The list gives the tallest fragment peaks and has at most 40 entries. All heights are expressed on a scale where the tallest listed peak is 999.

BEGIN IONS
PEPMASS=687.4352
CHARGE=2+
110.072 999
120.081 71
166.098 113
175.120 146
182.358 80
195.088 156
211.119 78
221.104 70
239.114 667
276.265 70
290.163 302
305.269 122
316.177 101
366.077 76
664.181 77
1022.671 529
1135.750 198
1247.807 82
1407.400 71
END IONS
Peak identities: y1 +R = 175.120 | y9 = 1022.671 | y10 +L = 1135.750 | b2 +HT = 239.114 | b2-H2O = 221.104 | a2 = 211.119 | imm. H = 110.072
Best candidate: HTLPILANLLIR
Probability correct: 90%
Modified residues: none | Elemental formula: C64H112N18O15 | Backbone bonds with an ion: 3 of 11 | From protein: Beta sliding clamp (dnaN, Q0KFR7) | Protein positions: 26-37 | Measured neutral mass: 1372.856 Da | Stretches of unproven order: H1-T2, P4-I11

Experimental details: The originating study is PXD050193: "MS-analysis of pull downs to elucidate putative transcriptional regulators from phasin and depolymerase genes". organism=Cupriavidus necator H16. Conditions of this sample: strain: Re2058/pCB113 (derived from H16); material: promoter pull-down eluate from crude protein extract; medium: mineral salts medium with canola oil and urea; treatment: promoter DNA pull-down. Peptides were produced with trypsin as the protease. Spectrometer: Q Exactive HF. Multiply charged fragments may be listed at their singly charged m/z, since the data were charge-deconvoluted.